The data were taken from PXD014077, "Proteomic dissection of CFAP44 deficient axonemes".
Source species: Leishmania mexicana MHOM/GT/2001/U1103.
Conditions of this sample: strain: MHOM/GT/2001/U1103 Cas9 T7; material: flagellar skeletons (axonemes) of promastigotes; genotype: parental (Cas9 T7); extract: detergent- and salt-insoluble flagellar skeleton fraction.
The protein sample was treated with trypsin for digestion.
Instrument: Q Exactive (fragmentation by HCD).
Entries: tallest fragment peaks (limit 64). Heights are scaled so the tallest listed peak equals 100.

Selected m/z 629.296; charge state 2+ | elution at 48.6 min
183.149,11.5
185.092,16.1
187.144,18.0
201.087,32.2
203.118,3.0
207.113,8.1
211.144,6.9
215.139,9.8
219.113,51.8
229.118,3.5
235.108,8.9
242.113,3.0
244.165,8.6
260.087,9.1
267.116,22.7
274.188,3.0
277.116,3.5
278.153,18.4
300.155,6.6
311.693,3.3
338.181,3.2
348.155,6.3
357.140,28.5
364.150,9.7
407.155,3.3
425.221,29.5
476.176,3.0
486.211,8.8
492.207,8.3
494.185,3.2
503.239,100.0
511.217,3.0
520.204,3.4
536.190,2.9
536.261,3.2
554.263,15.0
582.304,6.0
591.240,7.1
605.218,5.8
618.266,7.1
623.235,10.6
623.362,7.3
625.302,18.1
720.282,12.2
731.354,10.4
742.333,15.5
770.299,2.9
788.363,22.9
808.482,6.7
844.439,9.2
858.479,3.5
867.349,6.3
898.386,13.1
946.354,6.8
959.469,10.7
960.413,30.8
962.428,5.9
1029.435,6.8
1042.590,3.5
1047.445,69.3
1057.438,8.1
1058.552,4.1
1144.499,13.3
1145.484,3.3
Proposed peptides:
1. IPSGDYAEFMK	secure
Mods: none
Formula: C57H84N12O18S
Calculated monoisotopic mass: 1256.5747 Da
Intensity explained: 40%
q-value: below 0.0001
Protein: Cytoplasmic dynein 2 heavy chain 1 (LMXM_33_4160, E9B5L1)
Organism: Leishmania mexicana
Residues whose order the peaks leave open: G4-D5, M10-K11
Identified fragments:
m/z 1047.445: y9
m/z 960.413: y8
m/z 425.221: y3
m/z 357.140: internal PSGD
m/z 788.363: y6
m/z 278.153: y2
m/z 625.302: y5
m/z 554.263: y4
m/z 1144.499: y10
m/z 183.149: a2
m/z 364.150: internal YAE
m/z 260.087: internal SGD
m/z 591.240: internal PSGDYA
m/z 211.144: b2
m/z 1029.435: y9-H2O
m/z 348.155: internal AEF
m/z 962.428: b9-H2O
m/z 520.204: internal PSGDY
m/z 407.155: internal GDYA
m/z 242.113: internal PSG
m/z 511.217: internal YAEF